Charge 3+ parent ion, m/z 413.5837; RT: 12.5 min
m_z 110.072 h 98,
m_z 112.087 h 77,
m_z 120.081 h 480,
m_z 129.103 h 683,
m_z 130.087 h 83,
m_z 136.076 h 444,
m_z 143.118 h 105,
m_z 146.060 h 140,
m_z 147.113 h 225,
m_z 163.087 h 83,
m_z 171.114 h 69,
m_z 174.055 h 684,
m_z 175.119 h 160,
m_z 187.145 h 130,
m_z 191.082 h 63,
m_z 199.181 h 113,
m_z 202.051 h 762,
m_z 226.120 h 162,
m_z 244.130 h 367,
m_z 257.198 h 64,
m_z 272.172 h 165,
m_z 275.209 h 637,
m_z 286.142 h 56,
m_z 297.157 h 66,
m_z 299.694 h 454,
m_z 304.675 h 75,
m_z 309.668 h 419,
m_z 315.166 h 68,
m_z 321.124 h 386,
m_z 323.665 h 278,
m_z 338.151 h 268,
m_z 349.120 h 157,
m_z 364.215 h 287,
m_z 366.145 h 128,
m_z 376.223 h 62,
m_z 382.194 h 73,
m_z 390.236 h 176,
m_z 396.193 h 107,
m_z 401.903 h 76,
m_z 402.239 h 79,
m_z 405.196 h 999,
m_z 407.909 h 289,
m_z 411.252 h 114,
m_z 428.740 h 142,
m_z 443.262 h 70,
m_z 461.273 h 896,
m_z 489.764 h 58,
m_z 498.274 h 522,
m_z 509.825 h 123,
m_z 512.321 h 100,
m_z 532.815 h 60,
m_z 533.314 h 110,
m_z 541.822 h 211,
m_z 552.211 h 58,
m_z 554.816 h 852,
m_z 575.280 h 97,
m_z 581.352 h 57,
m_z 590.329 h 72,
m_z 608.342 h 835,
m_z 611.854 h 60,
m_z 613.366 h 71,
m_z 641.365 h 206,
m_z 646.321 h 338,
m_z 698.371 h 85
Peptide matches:
1) LLREEGLRPR	99%
PTMs: none
Molecular formula: C53H95N19O15
Matched intensity: 24%
From protein: DNA helicase/exodeoxyribonuclease V, subunit B (SAMN02745219_01957, A0A1M6HA41)
Protein positions: 325-334
Peak assignments: immonium R-NH3 = 112.087 | y1 = 175.119 | a2 = 199.181 | y2 = 272.172 | y5^2+ = 299.694 | y6^2+ = 364.215 | parent-NH3^3+ = 407.909 | y3-NH3 = 411.252 | y7^2+ = 428.740 | y8-NH3^2+ = 498.274 | b4 = 512.321 | b9^2+ = 532.815 | y9-NH3^2+ = 554.816 | y5-NH3 = 581.352 | a5 = 613.366 | b5 = 641.365

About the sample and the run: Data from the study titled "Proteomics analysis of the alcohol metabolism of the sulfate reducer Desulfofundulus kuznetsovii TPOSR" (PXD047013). This one is from Desulfofundulus sp. TPOSR. Recorded for this sample: strain: TPOSR (DSM 110707); genome: GCF_011393055.1; material: cells; treatment: lactate (20 mM) as electron donor; time: mid-exponential phase. The protein sample was treated with trypsin for digestion. Setup: Orbitrap Exploris 480, HCD.